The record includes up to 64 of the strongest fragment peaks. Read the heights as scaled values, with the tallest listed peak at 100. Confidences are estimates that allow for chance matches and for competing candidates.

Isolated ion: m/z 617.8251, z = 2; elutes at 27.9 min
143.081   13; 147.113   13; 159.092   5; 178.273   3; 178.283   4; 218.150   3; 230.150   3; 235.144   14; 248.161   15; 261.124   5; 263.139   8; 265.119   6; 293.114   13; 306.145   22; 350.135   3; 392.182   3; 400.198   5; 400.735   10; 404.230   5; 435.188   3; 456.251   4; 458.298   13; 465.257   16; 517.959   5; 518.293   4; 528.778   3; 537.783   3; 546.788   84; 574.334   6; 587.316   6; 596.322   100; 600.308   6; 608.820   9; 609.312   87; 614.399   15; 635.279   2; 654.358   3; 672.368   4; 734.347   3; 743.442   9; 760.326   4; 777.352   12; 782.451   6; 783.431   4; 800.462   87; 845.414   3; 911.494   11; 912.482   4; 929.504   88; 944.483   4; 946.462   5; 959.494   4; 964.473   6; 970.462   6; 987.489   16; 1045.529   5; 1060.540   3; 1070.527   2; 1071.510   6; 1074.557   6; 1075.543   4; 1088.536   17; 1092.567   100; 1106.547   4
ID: [Carbamyl]-VYEGERPLTK (confidence 70%); something unlisted (confidence 30%)
Measured neutral mass: 1233.636 Da
Annotated peaks:
143.081   13 "b1"; 147.113   13 "y1"; 159.092   5 "unassigned"; 178.273   3 "unassigned"; 178.283   4 "unassigned"; 218.150   3 "unassigned"; 230.150   3 "y2-H2O"; 235.144   14 "unassigned"; 248.161   15 "y2"; 261.124   5 "unassigned"; 263.139   8 "unassigned"; 265.119   6 "YE-CO internal"; 293.114   13 "YE internal"; 306.145   22 "b2"; 350.135   3 "YEG internal"; 392.182   3 "unassigned"; 400.198   5 "unassigned"; 400.735   10 "y7++"; 404.230   5 "unassigned"; 435.188   3 "b3"; 456.251   4 "y8-H2O++"; 458.298   13 "y4"; 465.257   16 "y8++"; 517.959   5 "unassigned"; 518.293   4 "unassigned"; 528.778   3 "unassigned"; 537.783   3 "y9-H2O++"; 546.788   84 "y9++"; 574.334   6 "unassigned"; 587.316   6 "unassigned"; 596.322   100 "unassigned"; 600.308   6 "unassigned"; 608.820   9 "p-H2O++"; 609.312   87 "p-NH3++"; 614.399   15 "y5"; 635.279   2 "unassigned"; 654.358   3 "unassigned"; 672.368   4 "unassigned"; 734.347   3 "unassigned"; 743.442   9 "y6"; 760.326   4 "b6-NH3"; 777.352   12 "b6"; 782.451   6 "y7-H2O"; 783.431   4 "y7-NH3"; 800.462   87 "y7"; 845.414   3 "unassigned"; 911.494   11 "y8-H2O"; 912.482   4 "y8-NH3"; 929.504   88 "y8"; 944.483   4 "unassigned"; 946.462   5 "unassigned"; 959.494   4 "a8"; 964.473   6 "unassigned"; 970.462   6 "b8-NH3"; 987.489   16 "b8"; 1045.529   5 "unassigned"; 1060.540   3 "a9"; 1070.527   2 "b9-H2O"; 1071.510   6 "b9-NH3"; 1074.557   6 "y9-H2O"; 1075.543   4 "y9-NH3"; 1088.536   17 "b9"; 1092.567   100 "y9"; 1106.547   4 "unassigned"

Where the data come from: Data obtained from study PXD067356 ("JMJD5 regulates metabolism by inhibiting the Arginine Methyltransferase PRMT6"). Species in the dataset: Homo sapiens and Mus musculus. Digestion of the proteins employed trypsin. Instrument: Orbitrap Fusion Lumos, HCD.